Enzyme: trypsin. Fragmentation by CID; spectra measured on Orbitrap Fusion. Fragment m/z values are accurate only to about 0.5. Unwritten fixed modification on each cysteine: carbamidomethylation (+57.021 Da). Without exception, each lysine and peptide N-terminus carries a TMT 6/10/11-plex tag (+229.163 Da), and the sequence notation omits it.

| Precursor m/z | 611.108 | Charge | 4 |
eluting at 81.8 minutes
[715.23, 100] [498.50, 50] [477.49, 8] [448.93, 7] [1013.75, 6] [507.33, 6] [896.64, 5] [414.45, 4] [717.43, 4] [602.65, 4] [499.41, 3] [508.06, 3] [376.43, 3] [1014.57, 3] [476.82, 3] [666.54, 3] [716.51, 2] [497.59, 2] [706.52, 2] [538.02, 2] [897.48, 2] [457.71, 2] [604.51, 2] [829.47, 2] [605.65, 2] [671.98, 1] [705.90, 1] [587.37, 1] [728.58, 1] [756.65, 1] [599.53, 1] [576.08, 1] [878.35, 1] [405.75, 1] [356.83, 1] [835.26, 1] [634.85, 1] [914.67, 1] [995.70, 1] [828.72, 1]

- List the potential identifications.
  VGLGEAASVPGTVKPEDK
Estimated confidence: 99%

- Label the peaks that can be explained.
  715.23: y9^2
498.50: b9-H2O^2
1013.75: b9
507.33: b9^2
896.64: b8-H2O
717.43: y4
376.43: y1
1014.57: b9 13C
666.54: y8^2
897.48: b8-H2O 13C